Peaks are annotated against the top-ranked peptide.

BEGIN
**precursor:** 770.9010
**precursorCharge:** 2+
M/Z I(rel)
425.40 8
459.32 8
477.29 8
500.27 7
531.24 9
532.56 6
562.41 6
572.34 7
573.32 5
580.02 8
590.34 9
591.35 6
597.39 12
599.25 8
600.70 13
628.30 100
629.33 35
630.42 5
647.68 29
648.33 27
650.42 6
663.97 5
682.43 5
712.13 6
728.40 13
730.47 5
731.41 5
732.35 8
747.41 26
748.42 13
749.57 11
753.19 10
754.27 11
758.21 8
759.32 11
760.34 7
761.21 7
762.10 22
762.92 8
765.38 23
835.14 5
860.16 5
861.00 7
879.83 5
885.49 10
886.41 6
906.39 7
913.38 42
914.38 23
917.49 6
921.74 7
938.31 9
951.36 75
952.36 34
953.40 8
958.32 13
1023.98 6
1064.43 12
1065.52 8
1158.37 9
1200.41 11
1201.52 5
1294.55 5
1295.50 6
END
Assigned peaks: b4-H2O 459.32, b4 477.29, y4 531.24, a5 562.41, b5-H2O 572.34, b5 590.34, y9++ 597.39, y5 628.30, y5 M+1 629.33, y10++ 647.68, y6-H2O 747.41, y6-H2O M+1 748.42, precursor-H2O++ 762.10, y6 765.38, b7 913.38, b7 M+1 914.38, y7 951.36, y7 M+1 952.36, y8 1064.43, y8 M+1 1065.52, y10 1294.55
Proposed sequence: FVTEIWHPNIER
Conf.: 0.99
Not ruled out: none
Mods: none
Precursor error: +2.6 ppm
Share of listed intensity explained: 59%
Protein: E2 ubiquitin-conjugating enzyme (BEMITA_LOCUS13252, A0A9P0ANA1)
Taxon: Bemisia tabaci
Observed mass: 1539.787 Da

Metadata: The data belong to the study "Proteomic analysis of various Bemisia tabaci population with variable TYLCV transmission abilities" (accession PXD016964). The biological material was derived from Bemisia tabaci. Sample details: material: whole adult insects; medium: cotton seedlings. The enzyme used for digestion was trypsin. Spectra from LTQ Orbitrap Velos. Low-resolution MS/MS; allow 0.5 m/z on fragment masses.